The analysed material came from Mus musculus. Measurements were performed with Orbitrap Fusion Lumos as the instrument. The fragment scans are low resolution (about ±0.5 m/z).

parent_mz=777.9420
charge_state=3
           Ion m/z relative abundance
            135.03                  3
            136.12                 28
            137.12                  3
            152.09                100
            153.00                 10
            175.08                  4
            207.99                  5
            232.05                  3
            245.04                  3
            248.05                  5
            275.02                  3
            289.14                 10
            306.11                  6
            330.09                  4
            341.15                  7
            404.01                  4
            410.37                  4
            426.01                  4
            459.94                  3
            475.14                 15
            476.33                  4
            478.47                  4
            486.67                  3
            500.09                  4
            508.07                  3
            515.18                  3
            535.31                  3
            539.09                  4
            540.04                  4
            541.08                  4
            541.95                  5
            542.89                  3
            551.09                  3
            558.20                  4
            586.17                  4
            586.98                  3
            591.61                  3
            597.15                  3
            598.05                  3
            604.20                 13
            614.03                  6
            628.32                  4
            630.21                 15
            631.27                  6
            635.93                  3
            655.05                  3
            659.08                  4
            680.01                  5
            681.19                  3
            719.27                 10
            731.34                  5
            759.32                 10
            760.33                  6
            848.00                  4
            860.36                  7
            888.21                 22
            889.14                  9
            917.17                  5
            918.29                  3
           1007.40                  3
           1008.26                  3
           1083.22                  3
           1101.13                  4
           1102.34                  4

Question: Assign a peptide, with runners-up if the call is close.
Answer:
- RIAC(+57.02)EEEFS(+79.97)DS(+79.97)DEEGEGGR (confidence 0.99)

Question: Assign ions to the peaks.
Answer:
175.08  y1
232.05  y2
289.14  y3
341.15  b3
475.14  y5
476.33  y5 13C
508.07  y9^2
586.17  y6-18
604.20  y6
630.21  b5
631.27  b5 13C
759.32  b6
760.33  b6 13C
888.21  b7
889.14  b7 13C

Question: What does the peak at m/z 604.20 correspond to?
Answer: The peak at m/z 604.20 is y6: the last 6 residues (EGEGGR), charge 1+.

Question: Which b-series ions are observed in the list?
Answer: b3, b5, b6 and b7.